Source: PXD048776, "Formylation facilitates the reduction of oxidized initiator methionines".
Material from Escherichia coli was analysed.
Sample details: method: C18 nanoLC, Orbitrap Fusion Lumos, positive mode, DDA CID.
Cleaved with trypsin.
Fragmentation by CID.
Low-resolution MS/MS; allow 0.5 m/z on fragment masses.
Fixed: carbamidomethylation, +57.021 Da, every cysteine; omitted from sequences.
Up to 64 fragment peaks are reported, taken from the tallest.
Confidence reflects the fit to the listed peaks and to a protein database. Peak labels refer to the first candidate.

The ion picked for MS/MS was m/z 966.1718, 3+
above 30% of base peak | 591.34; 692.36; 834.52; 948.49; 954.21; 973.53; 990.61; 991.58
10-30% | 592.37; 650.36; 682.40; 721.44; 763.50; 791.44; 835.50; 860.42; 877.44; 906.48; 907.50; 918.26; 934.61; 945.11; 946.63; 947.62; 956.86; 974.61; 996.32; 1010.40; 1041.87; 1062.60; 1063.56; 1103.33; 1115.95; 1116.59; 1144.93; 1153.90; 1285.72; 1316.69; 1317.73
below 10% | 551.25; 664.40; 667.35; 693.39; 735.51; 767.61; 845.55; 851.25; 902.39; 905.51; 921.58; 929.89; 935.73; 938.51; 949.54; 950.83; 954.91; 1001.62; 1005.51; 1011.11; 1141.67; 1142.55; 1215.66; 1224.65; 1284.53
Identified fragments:
591.34 y5
692.36 y6
791.44 y7
906.48 y8
1005.51 y9
1062.60 y10
767.61 y15++
905.51 y17++
954.21 y18++
1115.95 y21++
1285.72 y24++
667.35 b6
877.44 b8
990.61 b9
918.26 b17++
946.63 b18++
996.32 b19++
1103.33 b21++
1153.90 b22++
1215.66 y12-NH3
650.36 b6-NH3
860.42 b8-NH3
973.53 b9-NH3
592.37 y5 isotope
693.39 y6 isotope
907.50 y8 isotope
974.61 b9-NH3 isotope
991.58 b9 isotope
1063.56 y10 isotope
Hits:
#1 LNVPENPIIPYIEGDGIGVDVTPAM(+31.99)LK (confidence 35%)